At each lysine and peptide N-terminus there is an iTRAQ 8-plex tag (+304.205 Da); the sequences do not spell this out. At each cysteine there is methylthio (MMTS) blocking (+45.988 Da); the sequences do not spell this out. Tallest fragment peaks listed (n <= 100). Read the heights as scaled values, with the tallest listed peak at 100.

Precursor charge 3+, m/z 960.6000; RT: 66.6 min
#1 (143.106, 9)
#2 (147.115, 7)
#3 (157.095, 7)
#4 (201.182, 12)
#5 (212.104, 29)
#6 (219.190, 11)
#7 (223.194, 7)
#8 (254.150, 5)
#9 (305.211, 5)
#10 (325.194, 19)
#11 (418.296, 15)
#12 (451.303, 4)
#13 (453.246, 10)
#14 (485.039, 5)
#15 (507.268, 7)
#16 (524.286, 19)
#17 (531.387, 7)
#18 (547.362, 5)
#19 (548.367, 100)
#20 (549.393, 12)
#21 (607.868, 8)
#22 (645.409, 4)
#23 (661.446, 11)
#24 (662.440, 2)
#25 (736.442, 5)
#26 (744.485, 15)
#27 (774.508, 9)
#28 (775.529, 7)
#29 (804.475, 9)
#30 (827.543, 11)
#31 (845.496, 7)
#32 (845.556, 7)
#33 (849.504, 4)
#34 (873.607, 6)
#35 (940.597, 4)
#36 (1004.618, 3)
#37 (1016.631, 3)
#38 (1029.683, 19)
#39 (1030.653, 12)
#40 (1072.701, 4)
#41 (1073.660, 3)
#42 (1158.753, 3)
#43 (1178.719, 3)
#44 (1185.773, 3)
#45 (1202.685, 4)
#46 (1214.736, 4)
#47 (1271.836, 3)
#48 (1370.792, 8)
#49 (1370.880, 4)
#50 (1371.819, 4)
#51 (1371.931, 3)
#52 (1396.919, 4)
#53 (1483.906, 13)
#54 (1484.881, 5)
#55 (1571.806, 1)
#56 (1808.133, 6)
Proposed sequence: LLGGVTIAQGGVLPNIQAVLLPK 0.99
Chemical formula: C119[13C]14H231N33[15N]2O34 | Precursor error: -1.8 ppm | Bonds covered: 11 of 22 | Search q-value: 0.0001 | Residues the ladder does not order: G3-V5, I7-G10, G11-L13, P14-N15, Q17-A18, V19-L20, P22-K23
Peak annotations: whole tag at 305.211; b1 at 418.296; PNIQ internal at 453.246; b2 at 531.387; y2 at 548.367; y3 at 661.446; b5 at 744.485; b6-H2O at 827.543; b6 at 845.556; y5 at 873.607; b7-H2O at 940.597; y7 at 1072.701; y8 at 1185.773; b10 at 1214.736; b13 at 1483.906

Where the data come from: organism=Homo sapiens. Sample details: strain: Calu-3; material: cells. The proteins had been digested by trypsin. Instrument for these spectra: TripleTOF 5600.